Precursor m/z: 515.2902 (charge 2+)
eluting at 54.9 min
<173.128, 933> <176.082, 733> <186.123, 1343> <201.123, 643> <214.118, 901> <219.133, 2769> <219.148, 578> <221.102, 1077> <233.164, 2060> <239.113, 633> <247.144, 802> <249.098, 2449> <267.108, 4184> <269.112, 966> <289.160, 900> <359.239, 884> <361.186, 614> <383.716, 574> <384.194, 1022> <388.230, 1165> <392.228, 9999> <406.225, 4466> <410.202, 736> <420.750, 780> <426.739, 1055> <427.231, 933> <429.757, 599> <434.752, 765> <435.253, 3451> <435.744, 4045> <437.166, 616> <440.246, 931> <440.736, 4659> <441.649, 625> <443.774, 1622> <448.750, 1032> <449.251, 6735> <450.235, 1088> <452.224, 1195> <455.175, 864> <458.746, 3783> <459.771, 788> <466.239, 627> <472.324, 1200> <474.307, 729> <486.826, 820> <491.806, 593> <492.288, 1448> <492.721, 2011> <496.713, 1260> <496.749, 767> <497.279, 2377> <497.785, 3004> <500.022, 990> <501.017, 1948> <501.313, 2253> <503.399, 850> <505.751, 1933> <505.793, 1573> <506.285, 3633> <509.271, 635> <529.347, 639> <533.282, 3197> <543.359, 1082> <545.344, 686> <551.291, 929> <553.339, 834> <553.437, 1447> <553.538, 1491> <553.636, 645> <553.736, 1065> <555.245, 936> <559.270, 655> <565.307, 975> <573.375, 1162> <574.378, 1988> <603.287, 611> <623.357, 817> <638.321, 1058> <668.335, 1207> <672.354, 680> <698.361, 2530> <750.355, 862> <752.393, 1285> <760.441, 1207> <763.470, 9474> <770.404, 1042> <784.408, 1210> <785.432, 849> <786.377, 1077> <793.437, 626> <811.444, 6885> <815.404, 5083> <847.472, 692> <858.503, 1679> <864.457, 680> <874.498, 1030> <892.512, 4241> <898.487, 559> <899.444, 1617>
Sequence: HEGKVFISL
Confidence in the match: 99%
Modified residues: none; Molecular formula: C48H76N12O13; Precursor mass error: +0.4 ppm; Explained intensity: 32%; Bond coverage: 6 of 8; Source protein: Serine incorporator 2 (SERINC2, Q96SA4); Residues: 234-242; Organism: Homo sapiens; Precursor neutral mass: 1028.566 Da; Residues whose order the peaks leave open: G3-K4, S8-L9
Fragment annotation: y2 = 219.133; y7 = 763.470; y8 = 892.512; b2 = 267.108; b4 = 452.224; b5 = 551.291; b6 = 698.361; b7 = 811.444; b7(2+) = 406.225; y2-18 = 201.123; y8-18 = 874.498; b2-18 = 249.098; b5-18 = 533.282; b7-18 = 793.437; b8-18(2+) = 440.736; a2 = 239.113; prec-18(2+) = 506.285

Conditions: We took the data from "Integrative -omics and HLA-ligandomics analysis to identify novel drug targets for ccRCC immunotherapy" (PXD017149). Source species: Homo sapiens. No digest: the peptides were measured without adding a protease. Peptides were fragmented with CID and the spectra were recorded on LTQ Orbitrap.